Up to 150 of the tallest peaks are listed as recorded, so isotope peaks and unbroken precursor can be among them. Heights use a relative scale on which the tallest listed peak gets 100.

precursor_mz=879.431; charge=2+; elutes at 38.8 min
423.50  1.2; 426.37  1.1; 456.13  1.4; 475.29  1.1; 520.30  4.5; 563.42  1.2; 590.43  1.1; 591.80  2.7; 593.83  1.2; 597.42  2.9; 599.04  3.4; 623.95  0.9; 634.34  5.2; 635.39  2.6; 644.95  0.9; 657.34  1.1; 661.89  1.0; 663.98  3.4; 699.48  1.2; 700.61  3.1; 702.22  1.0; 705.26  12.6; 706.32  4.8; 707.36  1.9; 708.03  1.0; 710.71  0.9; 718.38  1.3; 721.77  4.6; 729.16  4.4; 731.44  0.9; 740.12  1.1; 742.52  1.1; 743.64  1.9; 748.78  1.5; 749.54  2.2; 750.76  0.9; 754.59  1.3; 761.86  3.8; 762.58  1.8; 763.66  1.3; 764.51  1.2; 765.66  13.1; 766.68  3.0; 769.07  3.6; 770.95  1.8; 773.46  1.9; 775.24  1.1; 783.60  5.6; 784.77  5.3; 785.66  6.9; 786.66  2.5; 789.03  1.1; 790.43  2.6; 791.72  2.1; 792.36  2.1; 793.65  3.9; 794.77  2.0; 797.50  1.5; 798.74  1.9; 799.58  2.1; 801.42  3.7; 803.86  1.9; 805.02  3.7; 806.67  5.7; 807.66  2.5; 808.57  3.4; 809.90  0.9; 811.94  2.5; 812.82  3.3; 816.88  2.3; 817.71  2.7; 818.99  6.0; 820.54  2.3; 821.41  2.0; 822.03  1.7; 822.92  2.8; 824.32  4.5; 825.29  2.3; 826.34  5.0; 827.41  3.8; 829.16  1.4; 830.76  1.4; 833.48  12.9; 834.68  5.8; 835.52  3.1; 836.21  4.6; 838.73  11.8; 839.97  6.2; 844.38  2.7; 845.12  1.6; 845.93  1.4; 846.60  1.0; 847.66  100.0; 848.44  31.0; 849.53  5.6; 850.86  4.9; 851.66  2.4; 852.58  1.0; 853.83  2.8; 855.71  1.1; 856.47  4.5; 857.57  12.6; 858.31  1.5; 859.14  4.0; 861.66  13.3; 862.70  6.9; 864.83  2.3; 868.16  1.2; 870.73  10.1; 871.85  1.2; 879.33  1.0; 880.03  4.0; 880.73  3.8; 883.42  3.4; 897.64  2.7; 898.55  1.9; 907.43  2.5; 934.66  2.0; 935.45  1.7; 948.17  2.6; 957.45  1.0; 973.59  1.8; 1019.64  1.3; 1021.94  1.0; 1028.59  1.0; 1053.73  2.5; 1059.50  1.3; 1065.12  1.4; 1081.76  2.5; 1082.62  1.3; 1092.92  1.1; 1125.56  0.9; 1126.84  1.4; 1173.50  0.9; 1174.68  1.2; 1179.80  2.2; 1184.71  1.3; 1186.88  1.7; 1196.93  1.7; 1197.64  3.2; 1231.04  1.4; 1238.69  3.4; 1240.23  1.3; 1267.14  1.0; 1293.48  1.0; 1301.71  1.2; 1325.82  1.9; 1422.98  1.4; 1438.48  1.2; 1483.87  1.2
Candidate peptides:
  ATLM(ox)EDFTKANPFTR	very high
Modifications: oxidation on M4; Monoisotopic mass: 1756.8454 Da; Matched intensity: 12%; Cleavages seen: 5 of 14; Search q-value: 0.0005
Fragment ions:
* 520.30 = y4
* 634.34 = y5
* 635.39 = y5 isotope
* 705.26 = y6
* 706.32 = y6 isotope
* 824.32 = b7
* 825.29 = b7 isotope
* 833.48 = y7
* 870.73 = precursor-H2O^2
* 907.43 = b8-H2O
* 1238.69 = b11

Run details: The sample derives from Staphylococcus aureus. The digestion used trypsin. Measured on LTQ Orbitrap Elite (CID). Fragment m/z values are accurate only to about 0.5.